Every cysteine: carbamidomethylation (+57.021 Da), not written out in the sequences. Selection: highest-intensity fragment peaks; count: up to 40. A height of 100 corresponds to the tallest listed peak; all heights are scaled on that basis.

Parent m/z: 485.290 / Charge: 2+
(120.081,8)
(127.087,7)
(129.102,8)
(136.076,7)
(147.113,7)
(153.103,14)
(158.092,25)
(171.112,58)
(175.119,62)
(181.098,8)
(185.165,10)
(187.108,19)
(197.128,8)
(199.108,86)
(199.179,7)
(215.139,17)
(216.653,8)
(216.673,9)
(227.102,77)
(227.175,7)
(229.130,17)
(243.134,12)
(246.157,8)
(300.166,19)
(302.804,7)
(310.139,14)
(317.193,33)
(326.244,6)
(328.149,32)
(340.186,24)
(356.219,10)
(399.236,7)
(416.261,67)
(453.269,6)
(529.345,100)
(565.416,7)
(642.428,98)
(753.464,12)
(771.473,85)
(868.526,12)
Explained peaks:
| m/z | ion |
|---|---|
| 175.119 | y1 |
| 246.157 | y2 |
| 317.193 | y3 |
| 416.261 | y4 |
| 529.345 | y5 |
| 642.428 | y6 |
| 771.473 | y7 |
| 868.526 | y8 |
| 199.108 | b2 |
| 328.149 | b3 |
| 158.092 | y1-NH3 |
| 229.130 | y2-NH3 |
| 300.166 | y3-NH3 |
| 399.236 | y4-NH3 |
| 753.464 | y7-H2O |
| 181.098 | b2-H2O |
| 310.139 | b3-H2O |
| 171.112 | a2 |
| 199.179 | internal-LL-CO |
| 215.139 | internal-EL-CO |
| 227.102 | internal-PE |
| 227.175 | internal-LL |
| 243.134 | internal-EL |
| 326.244 | internal-LLV |
| 340.186 | internal-PEL |
| 356.219 | internal-ELL |
| 453.269 | internal-PELL |
Proposed peptides:
1. TPELLVAAR (confidence 99%)
PTMs: none
Elemental formula: C43H76N12O13
Theoretical neutral mass: 968.5655 Da
Matched intensity: 88%
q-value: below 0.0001
From protein: Glutamine--fructose-6-phosphate aminotransferase [isomerizing] (glmS, B4F0F0)
Residues: 166-174
Organism: Proteus mirabilis
Measured neutral mass: 968.565 Da

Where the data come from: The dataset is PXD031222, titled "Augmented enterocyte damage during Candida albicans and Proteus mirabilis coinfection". Species in the dataset: Candida albicans and Proteus mirabilis HI4320. Recorded for this sample: strain: HI4320; medium: KBM cell culture medium; treatment: none (unconditioned medium); time: 5 h. Proteolysis: trypsin. For these measurements the instrument was Q Exactive HF.